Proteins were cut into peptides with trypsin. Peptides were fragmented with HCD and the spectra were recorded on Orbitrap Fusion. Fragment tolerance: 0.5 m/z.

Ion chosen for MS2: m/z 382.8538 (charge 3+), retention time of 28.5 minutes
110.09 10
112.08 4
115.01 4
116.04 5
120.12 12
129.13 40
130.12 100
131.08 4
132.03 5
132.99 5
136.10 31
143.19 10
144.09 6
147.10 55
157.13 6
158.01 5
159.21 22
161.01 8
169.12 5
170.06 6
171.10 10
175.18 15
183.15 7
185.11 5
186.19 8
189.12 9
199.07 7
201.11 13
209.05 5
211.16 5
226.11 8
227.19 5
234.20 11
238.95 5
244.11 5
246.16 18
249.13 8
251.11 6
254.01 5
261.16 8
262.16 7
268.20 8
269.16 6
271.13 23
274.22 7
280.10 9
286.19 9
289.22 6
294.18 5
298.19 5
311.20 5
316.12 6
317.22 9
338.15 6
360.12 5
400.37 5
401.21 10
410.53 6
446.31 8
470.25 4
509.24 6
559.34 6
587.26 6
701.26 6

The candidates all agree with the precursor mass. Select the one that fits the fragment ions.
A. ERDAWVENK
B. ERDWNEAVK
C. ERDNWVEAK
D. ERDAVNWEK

It is B, ERDWNEAVK. b and y ions matched to peaks: 9 for A, 13 for B, 9 for C and 7 for D.

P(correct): 0.99
Fragment ions: 129.13 y1-H2O, 130.12 y1-NH3, 147.10 y1, 159.21 imm W, 201.11 b3++, 246.16 y2, 268.20 b2-H2O, 286.19 b2, 294.18 b4++, 317.22 y3, 401.21 b3, 446.31 y4, 509.24 y8++, 587.26 b4, 701.26 b5